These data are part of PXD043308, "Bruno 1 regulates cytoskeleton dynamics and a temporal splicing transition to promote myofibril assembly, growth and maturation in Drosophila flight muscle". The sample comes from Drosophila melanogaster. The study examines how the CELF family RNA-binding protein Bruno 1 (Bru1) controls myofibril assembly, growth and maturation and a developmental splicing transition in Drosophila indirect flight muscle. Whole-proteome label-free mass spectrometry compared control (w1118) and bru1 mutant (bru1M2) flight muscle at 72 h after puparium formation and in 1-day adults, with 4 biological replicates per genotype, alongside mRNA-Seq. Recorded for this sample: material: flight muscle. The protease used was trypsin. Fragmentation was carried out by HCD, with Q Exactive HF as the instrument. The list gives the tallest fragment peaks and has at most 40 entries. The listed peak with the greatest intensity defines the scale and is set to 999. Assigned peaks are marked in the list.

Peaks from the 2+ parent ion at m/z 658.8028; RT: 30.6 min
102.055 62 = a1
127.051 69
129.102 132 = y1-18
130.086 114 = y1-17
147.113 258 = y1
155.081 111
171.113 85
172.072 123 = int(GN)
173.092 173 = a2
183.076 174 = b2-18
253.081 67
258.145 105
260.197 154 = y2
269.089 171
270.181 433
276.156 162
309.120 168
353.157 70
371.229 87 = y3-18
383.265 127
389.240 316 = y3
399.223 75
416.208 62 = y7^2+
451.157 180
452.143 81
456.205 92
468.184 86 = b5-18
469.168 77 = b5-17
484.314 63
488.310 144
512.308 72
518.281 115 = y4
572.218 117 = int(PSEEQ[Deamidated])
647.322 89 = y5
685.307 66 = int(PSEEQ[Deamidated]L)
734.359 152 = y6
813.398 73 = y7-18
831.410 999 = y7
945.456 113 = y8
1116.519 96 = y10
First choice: EAGNNPSEEQ[Deamidated]LK
Chance of being right: 0.99
Other contenders: none found
Molecular formula: C53H85N15O24
Mass error: +1.4 ppm
Matched intensity: 62%
Bond coverage: 9 of 11
Measured neutral mass: 1315.591 Da